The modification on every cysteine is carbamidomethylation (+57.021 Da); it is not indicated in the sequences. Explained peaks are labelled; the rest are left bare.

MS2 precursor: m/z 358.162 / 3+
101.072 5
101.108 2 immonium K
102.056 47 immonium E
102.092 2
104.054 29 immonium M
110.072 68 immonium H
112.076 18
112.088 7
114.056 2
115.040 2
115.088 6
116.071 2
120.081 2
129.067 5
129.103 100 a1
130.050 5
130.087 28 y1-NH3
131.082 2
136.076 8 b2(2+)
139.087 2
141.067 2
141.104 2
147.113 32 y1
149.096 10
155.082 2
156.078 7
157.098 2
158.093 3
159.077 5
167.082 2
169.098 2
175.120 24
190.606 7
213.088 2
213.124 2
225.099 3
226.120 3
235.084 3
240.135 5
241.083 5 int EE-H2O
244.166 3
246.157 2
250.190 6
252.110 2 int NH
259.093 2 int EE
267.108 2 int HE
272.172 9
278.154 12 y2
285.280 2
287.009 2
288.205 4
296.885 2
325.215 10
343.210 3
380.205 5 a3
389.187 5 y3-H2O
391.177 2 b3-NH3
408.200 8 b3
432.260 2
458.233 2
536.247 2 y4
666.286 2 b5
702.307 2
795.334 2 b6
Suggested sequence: K[Formyl]NHEEEMK
Conf.: about even, 60%
Other contenders: [Formyl]-KNHEEEMK - less likely, 15%
The site of the modification is ambiguous.

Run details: Sample organism: Homo sapiens. Sample details: strain: HEK293T; material: cell lysate; genotype: transient expression of GFP; treatment: GFP bait (control); medium: DMEM with 10% fetal bovine serum; extract: GFP-Trap pulldown. The digestion used trypsin. Which instrument and fragmentation? Orbitrap Fusion Lumos and HCD.